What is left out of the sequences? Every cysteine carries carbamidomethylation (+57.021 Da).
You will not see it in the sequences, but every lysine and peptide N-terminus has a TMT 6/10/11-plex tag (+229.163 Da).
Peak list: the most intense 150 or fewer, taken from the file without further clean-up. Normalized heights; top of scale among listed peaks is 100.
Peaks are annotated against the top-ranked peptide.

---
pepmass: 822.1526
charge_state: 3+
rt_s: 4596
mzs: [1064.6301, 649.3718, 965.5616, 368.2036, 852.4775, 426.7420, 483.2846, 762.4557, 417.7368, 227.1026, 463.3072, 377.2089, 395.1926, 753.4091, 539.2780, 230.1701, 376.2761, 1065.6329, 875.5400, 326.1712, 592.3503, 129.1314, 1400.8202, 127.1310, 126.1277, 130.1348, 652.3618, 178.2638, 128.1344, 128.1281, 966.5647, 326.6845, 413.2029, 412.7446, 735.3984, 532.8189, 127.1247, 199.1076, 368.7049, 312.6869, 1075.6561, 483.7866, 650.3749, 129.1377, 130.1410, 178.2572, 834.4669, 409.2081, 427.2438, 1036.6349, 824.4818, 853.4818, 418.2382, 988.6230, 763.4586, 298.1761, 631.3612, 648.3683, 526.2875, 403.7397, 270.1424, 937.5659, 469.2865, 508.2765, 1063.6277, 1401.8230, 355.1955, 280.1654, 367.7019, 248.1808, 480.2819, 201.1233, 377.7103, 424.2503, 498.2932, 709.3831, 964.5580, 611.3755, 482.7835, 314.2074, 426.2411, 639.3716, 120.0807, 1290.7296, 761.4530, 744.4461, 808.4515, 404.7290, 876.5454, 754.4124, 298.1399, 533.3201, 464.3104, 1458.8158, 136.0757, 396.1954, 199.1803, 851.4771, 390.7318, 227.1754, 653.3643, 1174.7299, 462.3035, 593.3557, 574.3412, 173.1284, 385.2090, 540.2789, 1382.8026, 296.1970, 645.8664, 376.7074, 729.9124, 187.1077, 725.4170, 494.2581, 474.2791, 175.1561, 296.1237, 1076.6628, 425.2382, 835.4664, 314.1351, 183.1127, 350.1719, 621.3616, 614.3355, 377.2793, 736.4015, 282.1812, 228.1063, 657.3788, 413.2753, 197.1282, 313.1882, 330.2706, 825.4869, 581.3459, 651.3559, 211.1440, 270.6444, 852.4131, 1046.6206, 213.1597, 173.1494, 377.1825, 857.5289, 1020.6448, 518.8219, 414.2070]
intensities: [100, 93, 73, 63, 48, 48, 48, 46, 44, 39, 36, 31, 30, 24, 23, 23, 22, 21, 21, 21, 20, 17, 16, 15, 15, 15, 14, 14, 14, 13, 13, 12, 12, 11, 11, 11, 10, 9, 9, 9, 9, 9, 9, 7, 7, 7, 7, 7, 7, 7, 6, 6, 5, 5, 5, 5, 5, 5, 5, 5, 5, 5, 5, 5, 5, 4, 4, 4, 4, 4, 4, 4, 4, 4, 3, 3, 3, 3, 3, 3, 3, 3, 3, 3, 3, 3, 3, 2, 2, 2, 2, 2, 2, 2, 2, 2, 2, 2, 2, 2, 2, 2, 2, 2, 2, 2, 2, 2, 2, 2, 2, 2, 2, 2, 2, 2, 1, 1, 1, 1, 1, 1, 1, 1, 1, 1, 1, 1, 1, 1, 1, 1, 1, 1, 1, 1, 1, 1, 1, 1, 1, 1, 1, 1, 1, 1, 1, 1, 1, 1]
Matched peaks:
m/z 126.1277: tag reporter
m/z 127.1247: tag reporter
m/z 127.1310: tag reporter
m/z 128.1281: tag reporter
m/z 128.1344: tag reporter
m/z 129.1314: tag reporter
m/z 129.1377: tag reporter
m/z 130.1348: tag reporter
m/z 130.1410: tag reporter
m/z 173.1284: TV-CO internal
m/z 183.1127: TV-H2O internal
m/z 187.1077: VS internal
m/z 197.1282: VP internal
m/z 199.1076: PE-CO internal
m/z 199.1803: LL-CO internal
m/z 201.1233: TV internal
m/z 213.1597: VL internal
m/z 227.1026: PE internal
m/z 227.1754: LL internal
m/z 228.1063: PE internal iso1
m/z 230.1701: tag ion
m/z 270.1424: b(3)++
m/z 270.6444: b(3)++ iso1
m/z 296.1970: ITV-H2O internal
m/z 314.2074: ITV internal
m/z 326.1712: VPE internal
m/z 326.6845: b(4)++
m/z 368.2036: b(5)-H2O++
m/z 368.7049: b(5)-H2O++ iso1
m/z 376.2761: y(1)+
m/z 377.2089: b(5)++
m/z 377.7103: b(5)++ iso1
m/z 413.2029: PEVS internal
m/z 413.2753: TVLV internal
m/z 414.2070: PEVS internal iso1
m/z 417.7368: b(6)-H2O++
m/z 418.2382: b(6)-H2O++ iso1
m/z 424.2503: b(2)+
m/z 425.2382: VPEV internal
m/z 426.7420: b(6)++
m/z 427.2438: b(6)++ iso1
m/z 463.3072: y(2)+
m/z 464.3104: y(2)+ iso1
m/z 474.2791: b(7)-H2O++
m/z 483.2846: b(7)++
m/z 483.7866: b(7)++ iso1
m/z 526.2875: PEVSL internal
m/z 532.8189: b(8)++
m/z 533.3201: b(8)++ iso1
m/z 539.2780: b(3)+
m/z 540.2789: b(3)+ iso1
m/z 574.3412: y(3)-H2O+
m/z 581.3459: b(9)++
m/z 592.3503: y(3)+
m/z 593.3557: y(3)+ iso1
m/z 631.3612: y(4)-H2O+
m/z 639.3716: PEVSLL internal
m/z 645.8664: b(10)++
m/z 649.3718: y(4)+
m/z 650.3749: y(4)+ iso1
m/z 652.3618: b(4)+
m/z 653.3643: b(4)+ iso1
m/z 725.4170: a(5)+
m/z 729.9124: b(12)-H2O++
m/z 735.3984: b(5)-H2O+
m/z 736.4015: b(5)-H2O+ iso1
m/z 744.4461: y(5)-H2O+
m/z 753.4091: b(5)+
m/z 754.4124: b(5)+ iso1
m/z 762.4557: y(5)+
m/z 763.4586: y(5)+ iso1
m/z 824.4818: a(6)+
m/z 825.4869: a(6)+ iso1
m/z 834.4669: b(6)-H2O+
m/z 835.4664: b(6)-H2O+ iso1
m/z 852.4775: b(6)+
m/z 853.4818: b(6)+ iso1
m/z 857.5289: y(6)-H2O+
m/z 875.5400: y(6)+
m/z 876.5454: y(6)+ iso1
m/z 937.5659: a(7)+
m/z 965.5616: b(7)+
m/z 966.5647: b(7)+ iso1
m/z 988.6230: y(7)+
m/z 1036.6349: a(8)+
m/z 1046.6206: b(8)-H2O+
m/z 1064.6301: b(8)+
m/z 1065.6329: b(8)+ iso1
m/z 1075.6561: y(8)+
m/z 1076.6628: y(8)+ iso1
m/z 1174.7299: y(9)+
m/z 1290.7296: b(10)+
m/z 1382.8026: y(11)-H2O+
m/z 1400.8202: y(11)+
m/z 1401.8230: y(11)+ iso1
m/z 1458.8158: b(12)-H2O+
Candidate sequences:
1) GHDITVLVPEVSLLLGESK: 99%
Formula: C106[13C]8H192N24[15N]2O33 | Calculated mass: 2463.4354 Da | Error: +0.2 ppm | Share of listed intensity explained: 86% | Bond coverage: 17 of 18 | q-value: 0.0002 | Organism: Cricetulus griseus | Measured neutral mass: 2463.436 Da

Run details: Species: Cricetulus griseus. The study compares the proteomes of antibody-producing Chinese hamster lung (CHL-YN) cells, antibody-producing CHO-K1 cells and Chinese hamster lung tissue. The aim is to find which features of the fast-growing CHL-YN host come from the tissue and which are unique to the cell line. Biological triplicates of each group were TMT10plex-labelled, pooled and fractionated into 24 fractions, so each run holds all groups. Experimental condition: tmt channels: CHO-K1-IgG cells, CHL-YN-IgG cells, lung tissue (triplicates); fraction: 12. Protein cleavage by trypsin. The fragmentation method was HCD, and the measurements were made on Orbitrap Fusion Lumos.